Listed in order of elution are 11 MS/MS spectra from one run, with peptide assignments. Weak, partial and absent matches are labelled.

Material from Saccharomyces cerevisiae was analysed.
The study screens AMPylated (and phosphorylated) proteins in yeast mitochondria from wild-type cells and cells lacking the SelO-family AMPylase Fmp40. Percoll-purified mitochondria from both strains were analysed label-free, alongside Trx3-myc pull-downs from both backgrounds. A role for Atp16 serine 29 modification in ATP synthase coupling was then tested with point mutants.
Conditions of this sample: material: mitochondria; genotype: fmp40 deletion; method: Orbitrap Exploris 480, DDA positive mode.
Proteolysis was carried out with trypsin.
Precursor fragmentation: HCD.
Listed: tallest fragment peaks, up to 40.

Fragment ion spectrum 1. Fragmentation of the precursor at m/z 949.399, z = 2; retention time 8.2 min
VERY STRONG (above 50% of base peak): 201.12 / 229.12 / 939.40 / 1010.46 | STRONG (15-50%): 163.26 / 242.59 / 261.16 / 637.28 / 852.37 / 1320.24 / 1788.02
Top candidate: DIEEGTNEASSQSSSN[+0.9840]NK (confidence 85%)
Calculated monoisotopic mass: 1896.7821 Da
Ion assignments: [(261.16, "y2"), (637.28, "y6"), (852.37, "y8"), (939.40, "y9"), (1010.46, "y10"), (229.12, "b2"), (201.12, "a2")]

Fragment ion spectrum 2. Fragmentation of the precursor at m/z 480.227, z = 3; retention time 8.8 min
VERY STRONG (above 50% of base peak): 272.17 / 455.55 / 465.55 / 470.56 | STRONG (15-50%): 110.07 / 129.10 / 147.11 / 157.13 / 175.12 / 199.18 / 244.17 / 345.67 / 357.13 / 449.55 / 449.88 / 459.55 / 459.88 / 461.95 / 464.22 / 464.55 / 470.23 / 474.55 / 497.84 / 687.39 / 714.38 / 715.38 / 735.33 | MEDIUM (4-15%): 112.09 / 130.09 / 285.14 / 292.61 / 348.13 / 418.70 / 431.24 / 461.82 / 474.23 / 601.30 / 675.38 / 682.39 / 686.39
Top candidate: no peptide assigned

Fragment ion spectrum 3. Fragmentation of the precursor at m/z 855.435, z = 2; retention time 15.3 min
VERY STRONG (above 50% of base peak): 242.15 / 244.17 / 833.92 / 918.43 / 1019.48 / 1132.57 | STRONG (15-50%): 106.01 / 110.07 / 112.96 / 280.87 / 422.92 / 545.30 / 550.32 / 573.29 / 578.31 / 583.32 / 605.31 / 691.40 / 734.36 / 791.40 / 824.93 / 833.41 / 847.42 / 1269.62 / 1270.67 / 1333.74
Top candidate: LQAQHLTPSEPNAGPK plus a sodium ion in place of a proton (+21.982 Da), site not determined (confidence 40%)
Ion assignments: [(244.17, "y2"), (583.32, "y6"), (918.43, "y9"), (1019.48, "y10"), (1132.57, "y11"), (1269.62, "y12"), (242.15, "b2"), (578.31, "b5"), (691.40, "b6"), (110.07, "immonium H")]

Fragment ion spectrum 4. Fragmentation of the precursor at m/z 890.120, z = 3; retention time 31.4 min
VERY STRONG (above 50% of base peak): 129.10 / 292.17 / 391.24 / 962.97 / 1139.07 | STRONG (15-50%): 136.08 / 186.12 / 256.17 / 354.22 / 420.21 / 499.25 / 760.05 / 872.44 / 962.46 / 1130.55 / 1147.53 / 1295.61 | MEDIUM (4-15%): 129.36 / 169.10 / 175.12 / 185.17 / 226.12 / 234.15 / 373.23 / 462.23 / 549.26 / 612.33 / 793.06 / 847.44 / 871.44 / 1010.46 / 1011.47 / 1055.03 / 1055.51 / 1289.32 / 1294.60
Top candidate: YKVPAGKPLNSFAFHEQYQNSNK picked at isotope +1 (confidence 90%)
Calculated monoisotopic mass: 2666.3241 Da
Ion assignments: [(462.23, "y4"), (1010.46, "y8"), (1147.53, "y9"), (1294.60, "y10"), (962.46, "y16 2+"), (1055.03, "y18 2+"), (1139.07, "y20 2+"), (292.17, "b2"), (391.24, "b3"), (129.10, "y1-H2O"), (1130.55, "y20-NH3 2+"), (373.23, "b3-H2O"), (226.12, "internal-PAG"), (354.22, "internal-PAGK"), (136.08, "immonium Y"), (962.97, "y16 2+ iso1"), (1011.47, "y8 iso1"), (1295.61, "y10 iso1")]

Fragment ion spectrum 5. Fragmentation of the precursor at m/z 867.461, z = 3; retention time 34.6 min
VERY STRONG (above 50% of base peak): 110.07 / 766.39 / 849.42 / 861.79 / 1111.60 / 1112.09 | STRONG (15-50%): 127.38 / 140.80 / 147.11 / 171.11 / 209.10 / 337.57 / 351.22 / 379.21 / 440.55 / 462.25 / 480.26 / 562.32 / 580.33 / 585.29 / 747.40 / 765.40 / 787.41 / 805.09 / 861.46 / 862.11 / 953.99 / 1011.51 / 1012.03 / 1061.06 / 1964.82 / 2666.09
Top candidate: AVAHTVADTLQPGLPHKPLPSDLGK with a calcium ion in place of two protons (+37.947 Da); the site is not settled (confidence 40%)
Ion assignments: [(147.11, "y1"), (747.40, "y14 2+"), (1011.51, "y19 2+"), (1061.06, "y20 2+"), (1111.60, "y21 2+"), (171.11, "b2"), (379.21, "b4"), (480.26, "b5"), (765.40, "b8"), (462.25, "b5-H2O"), (861.46, "precursor-H2O 3+"), (861.79, "precursor-NH3 3+"), (209.10, "internal-AH"), (110.07, "immonium H")]

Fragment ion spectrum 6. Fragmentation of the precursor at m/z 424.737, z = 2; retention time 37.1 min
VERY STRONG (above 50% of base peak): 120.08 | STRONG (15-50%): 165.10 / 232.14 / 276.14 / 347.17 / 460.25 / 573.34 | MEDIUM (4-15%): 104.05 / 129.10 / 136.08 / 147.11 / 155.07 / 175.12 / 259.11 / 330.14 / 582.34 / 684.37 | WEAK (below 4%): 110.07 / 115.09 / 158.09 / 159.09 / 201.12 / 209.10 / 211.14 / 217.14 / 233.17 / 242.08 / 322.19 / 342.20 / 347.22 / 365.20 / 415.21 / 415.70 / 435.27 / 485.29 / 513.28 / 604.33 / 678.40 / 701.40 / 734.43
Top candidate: FQILN[+0.9840]GR (confidence 99%)
Calculated monoisotopic mass: 847.4552 Da
Ion assignments: [(175.12, "y1"), (232.14, "y2"), (347.17, "y3"), (460.25, "y4"), (573.34, "y5"), (701.40, "y6"), (276.14, "b2"), (158.09, "y1-NH3"), (330.14, "y3-NH3"), (684.37, "y6-NH3"), (259.11, "b2-NH3"), (120.08, "immonium F")]

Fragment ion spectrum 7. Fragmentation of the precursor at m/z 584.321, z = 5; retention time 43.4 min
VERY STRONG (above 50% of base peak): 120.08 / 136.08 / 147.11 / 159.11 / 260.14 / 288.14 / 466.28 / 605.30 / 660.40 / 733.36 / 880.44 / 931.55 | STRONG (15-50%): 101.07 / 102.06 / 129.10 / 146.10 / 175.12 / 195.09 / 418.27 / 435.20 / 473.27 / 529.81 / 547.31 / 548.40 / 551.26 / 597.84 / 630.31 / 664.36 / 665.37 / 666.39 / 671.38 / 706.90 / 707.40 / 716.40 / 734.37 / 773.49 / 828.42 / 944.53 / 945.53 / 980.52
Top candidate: LRKPIHADPPS[-18.0106]FAEQSTSAEILETGIK (confidence 40%)
Ion assignments: [(147.11, "y1"), (159.11, "y3 2+"), (418.27, "y4"), (547.31, "y5"), (660.40, "y6"), (773.49, "y7"), (931.55, "b8"), (466.28, "b8 2+"), (597.84, "b11 2+"), (671.38, "b12 2+"), (706.90, "b13 2+"), (129.10, "y1-H2O"), (288.14, "internal-S[-18.0106]FA"), (101.07, "immonium Q"), (102.06, "immonium E"), (120.08, "immonium F"), (707.40, "b13 2+ iso1")]

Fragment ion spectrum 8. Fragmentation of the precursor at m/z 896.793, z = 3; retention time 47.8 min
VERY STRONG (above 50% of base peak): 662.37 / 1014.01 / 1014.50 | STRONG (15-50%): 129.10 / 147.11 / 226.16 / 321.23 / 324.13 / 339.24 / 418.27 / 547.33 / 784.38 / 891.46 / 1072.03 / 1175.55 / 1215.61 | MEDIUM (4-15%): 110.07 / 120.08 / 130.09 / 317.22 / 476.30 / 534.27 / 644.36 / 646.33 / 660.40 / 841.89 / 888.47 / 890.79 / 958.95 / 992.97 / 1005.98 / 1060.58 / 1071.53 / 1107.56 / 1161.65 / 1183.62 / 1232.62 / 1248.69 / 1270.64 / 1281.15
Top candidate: KPIHADPPSFAEQSTSAEILETGIK plus a sodium ion in place of a proton (+21.982 Da), site not determined (confidence 90%)
Ion assignments: [(147.11, "y1"), (317.22, "y3"), (418.27, "y4"), (660.40, "y6"), (1060.58, "y10"), (1161.65, "y11"), (1248.69, "y12"), (1014.01, "y19 2+"), (1175.55, "y22 2+"), (226.16, "b2"), (339.24, "b3"), (476.30, "b4"), (547.33, "b5"), (662.37, "b6"), (1071.53, "b20 2+"), (129.10, "y1-H2O"), (130.09, "y1-NH3"), (321.23, "b3-H2O"), (644.36, "b6-H2O"), (1005.98, "b19-H2O 2+"), (890.79, "precursor-H2O 3+"), (324.13, "internal-HAD"), (534.27, "internal-PIHAD"), (110.07, "immonium H"), (120.08, "immonium F"), (1072.03, "b20 2+ iso1")]

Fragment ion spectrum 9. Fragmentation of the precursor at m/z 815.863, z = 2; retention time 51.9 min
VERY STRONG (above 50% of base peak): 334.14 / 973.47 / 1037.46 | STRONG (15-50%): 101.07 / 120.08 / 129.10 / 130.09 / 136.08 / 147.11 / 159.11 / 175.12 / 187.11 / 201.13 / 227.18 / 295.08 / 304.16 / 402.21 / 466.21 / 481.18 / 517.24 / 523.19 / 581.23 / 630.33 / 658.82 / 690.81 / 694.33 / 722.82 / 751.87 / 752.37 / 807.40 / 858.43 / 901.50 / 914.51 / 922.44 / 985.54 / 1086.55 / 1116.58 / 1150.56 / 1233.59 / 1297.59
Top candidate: SVMM[+31.9898]IDDLLDSGM[+15.9949]R (confidence 80%); else SVM[+31.9898]MIDDLLDSGM[+15.9949]R (confidence 5%)
The peaks do not settle the modification site.
Ion assignments for the first candidate: [(175.12, "y1"), (466.21, "y4"), (581.23, "y5"), (694.33, "y6"), (807.40, "y7"), (922.44, "y8"), (1037.46, "y9"), (1150.56, "y10"), (722.82, "y12 2+"), (187.11, "b2"), (481.18, "b4"), (402.21, "y4-CH4SO"), (517.24, "y5-CH4SO"), (630.33, "y6-CH4SO"), (858.43, "y8-CH4SO"), (973.47, "y9-CH4SO"), (1086.55, "y10-CH4SO"), (690.81, "y12-CH4SO 2+"), (159.11, "a2"), (523.19, "internal-MM[+31.9898]ID")]

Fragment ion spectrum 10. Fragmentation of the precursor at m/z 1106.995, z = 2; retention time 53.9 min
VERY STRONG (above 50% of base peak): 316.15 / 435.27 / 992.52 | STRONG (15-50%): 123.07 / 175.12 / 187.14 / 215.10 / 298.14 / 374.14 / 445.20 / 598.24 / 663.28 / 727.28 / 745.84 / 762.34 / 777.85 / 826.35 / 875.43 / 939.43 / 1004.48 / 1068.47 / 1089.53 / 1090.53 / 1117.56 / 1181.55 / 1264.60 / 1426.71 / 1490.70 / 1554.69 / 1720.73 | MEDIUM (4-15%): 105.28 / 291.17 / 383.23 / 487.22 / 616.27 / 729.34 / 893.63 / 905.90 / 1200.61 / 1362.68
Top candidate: VDTIDDPEM[+15.9949]LELVEMEM[+31.9898]R (confidence 45%); else VDTIDDPEM[+15.9949]LELVEM[+31.9898]EMR (confidence 40%)
The peaks do not settle the modification site.
Ion assignments for the first candidate: [(175.12, "y1"), (598.24, "y4"), (727.28, "y5"), (826.35, "y6"), (939.43, "y7"), (1068.47, "y8"), (1181.55, "y9"), (1554.69, "y12"), (777.85, "y12 2+"), (215.10, "b2"), (316.15, "b3"), (745.84, "y12-CH4SO 2+"), (298.14, "b3-H2O"), (374.14, "internal-PEM[+15.9949]"), (445.20, "internal-DTID"), (487.22, "internal-PEM[+15.9949]L")]

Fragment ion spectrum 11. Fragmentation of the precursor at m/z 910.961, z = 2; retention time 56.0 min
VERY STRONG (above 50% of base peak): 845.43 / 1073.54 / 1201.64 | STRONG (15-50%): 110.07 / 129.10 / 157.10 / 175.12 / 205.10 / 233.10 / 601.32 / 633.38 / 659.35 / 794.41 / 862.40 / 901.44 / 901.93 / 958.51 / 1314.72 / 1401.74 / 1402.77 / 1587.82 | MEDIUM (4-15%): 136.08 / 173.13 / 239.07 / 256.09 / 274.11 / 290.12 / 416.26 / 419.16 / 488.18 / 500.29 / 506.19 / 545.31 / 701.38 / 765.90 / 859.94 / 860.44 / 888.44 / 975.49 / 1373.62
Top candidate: TMGESIKDIWNEQIR picked at isotope +1 (confidence 99%)
Calculated monoisotopic mass: 1818.8934 Da
Ion assignments: [(175.12, "y1"), (416.26, "y3"), (545.31, "y4"), (659.35, "y5"), (845.43, "y6"), (958.51, "y7"), (1073.54, "y8"), (1201.64, "y9"), (601.32, "y9 2+"), (1314.72, "y10"), (1401.74, "y11"), (701.38, "y11 2+"), (765.90, "y12 2+"), (1587.82, "y13"), (794.41, "y13 2+"), (859.94, "y14 2+"), (233.10, "b2"), (290.12, "b3"), (419.16, "b4"), (506.19, "b5"), (862.40, "b8"), (975.49, "b9"), (488.18, "b5-H2O"), (205.10, "a2"), (256.09, "internal-GES-H2O"), (274.11, "internal-GES")]